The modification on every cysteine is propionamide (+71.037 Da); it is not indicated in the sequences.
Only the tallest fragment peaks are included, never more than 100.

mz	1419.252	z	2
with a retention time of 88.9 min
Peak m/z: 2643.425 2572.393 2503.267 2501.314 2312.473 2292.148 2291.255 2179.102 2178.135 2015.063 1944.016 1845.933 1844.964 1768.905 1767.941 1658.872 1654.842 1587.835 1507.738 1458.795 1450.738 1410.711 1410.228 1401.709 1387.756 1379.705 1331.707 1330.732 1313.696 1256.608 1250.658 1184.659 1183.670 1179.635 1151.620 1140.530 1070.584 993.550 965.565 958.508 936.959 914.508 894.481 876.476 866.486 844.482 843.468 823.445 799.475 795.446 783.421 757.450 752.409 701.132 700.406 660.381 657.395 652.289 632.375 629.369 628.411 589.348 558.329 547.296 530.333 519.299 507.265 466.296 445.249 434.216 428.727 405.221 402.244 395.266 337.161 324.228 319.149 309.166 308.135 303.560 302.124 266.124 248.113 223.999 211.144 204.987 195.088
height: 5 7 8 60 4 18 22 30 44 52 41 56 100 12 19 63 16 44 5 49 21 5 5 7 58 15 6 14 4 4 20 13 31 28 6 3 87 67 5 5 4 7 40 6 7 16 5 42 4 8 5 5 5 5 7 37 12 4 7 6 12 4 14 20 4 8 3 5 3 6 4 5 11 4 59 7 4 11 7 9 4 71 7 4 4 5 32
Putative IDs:
  GHAAPILYAVWAEAGFLPESELLNLR, very high
Modified residues: none; Monoisotopic mass: 2836.4912 Da; Intensity explained: 80%; Backbone bonds with an ion: 20 of 25; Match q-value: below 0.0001; Residues whose order the peaks leave open: G1-H2, P18-E19, N24-R26
What each peak is:
b2 195.088
int. PI 211.144
b3-18 248.113
b3 266.124
a4 309.166
b4-18 319.149
int. PIL 324.228
b4 337.161
int. APIL 395.266
y3 402.244
b5 434.216
a6 519.299
b6 547.296
int. PILYA 558.329
y5 628.411
int. PILYAV 657.395
b7 660.381
y6 757.450
a8 795.446
b8 823.445
y7 844.482
a9 866.486
b9-18 876.476
b9 894.481
b10 993.550
y9 1070.584
b11 1179.635
y10 1183.670
b12 1250.658
y11-17 1313.696
y11 1330.732
b13 1379.705
y12 1387.756
p-18^2+ 1410.228
b14 1450.738
y13 1458.795
y14 1587.835
b16 1654.842
y15 1658.872
b17 1767.941
y16 1844.964
y17 1944.016
y18 2015.063
y19 2178.135
y22 2501.314
y23 2572.393
y24 2643.425

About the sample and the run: Organism of origin: Bos taurus. Sample conditions: strain: German Holstein; material: kidney cortex and medulla; medium: total mixed ration, 15% crude protein. Digestion was done with trypsin. The mass spectrometer was Q Exactive HF.